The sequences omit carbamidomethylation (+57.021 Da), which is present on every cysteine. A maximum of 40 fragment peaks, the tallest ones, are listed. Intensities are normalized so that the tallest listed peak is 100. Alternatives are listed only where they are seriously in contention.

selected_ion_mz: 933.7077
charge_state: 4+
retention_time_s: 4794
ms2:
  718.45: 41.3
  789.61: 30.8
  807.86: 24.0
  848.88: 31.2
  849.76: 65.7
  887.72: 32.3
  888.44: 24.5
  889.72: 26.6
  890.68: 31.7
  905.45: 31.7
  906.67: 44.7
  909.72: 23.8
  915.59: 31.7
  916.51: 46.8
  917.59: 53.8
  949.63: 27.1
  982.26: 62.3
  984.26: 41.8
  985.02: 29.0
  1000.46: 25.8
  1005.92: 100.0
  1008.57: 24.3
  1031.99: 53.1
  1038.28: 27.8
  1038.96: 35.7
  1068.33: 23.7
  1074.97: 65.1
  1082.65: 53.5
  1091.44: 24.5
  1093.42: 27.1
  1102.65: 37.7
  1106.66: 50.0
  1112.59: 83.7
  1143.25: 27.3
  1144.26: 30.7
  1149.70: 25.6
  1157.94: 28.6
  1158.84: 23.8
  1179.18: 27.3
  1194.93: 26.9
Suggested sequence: GMAEMQKGGVIMDVIN(deam)AEQAKIAEEAGAVAVMALER (20%); alternatively GMAEMQKGGVIMDVINAEQ(deam)AKIAEEAGAVAVMALER (15%); alternatively GMAEMQKGGVIMDVINAEQAKIAEEAGAVAVMALER with an M+1 precursor (10%)
Neutral mass: 3730.802 Da
Fragment annotation (top candidate): 718.45 (y6), 789.61 (y7), 888.44 (y8), 890.68 (b9), 915.59 (y26(3+)), 982.26 (b29(3+)), 1005.92 (b30(3+)), 1038.28 (b20(2+)), 1038.96 (b31(3+)), 1082.65 (b32(3+)), 1102.65 (b11), 1143.25 (y22(2+)), 1149.70 (b22-H2O(2+))

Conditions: Material from Bacillus subtilis subsp. subtilis str. 168 was analysed. Sample details: strain: 168 trp+; material: cells (intracellular proteins); extract: Arg-C digest; method: LTQ Orbitrap Elite, CID. The peptide ions were fragmented by CID. The fragment scans are low resolution (about ±0.5 m/z).